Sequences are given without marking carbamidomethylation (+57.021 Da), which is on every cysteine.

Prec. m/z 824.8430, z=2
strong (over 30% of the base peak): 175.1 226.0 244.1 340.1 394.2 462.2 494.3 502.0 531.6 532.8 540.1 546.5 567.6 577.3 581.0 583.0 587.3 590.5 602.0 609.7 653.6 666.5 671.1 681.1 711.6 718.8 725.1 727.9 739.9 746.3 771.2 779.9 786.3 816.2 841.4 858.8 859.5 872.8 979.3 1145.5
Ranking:
1) ENNFYENM[+15.9949]EISDK (toss-up)
Observed mass: 1647.671 Da
Explained peaks: y4 462.2, b2 +EN 244.1, b2-H2O 226.0, b3-H2O 340.1, prec-H2O(2+) 816.2

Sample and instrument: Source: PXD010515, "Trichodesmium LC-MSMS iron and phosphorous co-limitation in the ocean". The sample was sourced from Trichodesmium erythraeum IMS101. Experimental condition: strain: IMS101. The enzyme used for digestion was trypsin. Instrument for these spectra: Orbitrap Fusion. Fragment m/z values are accurate only to about 0.5.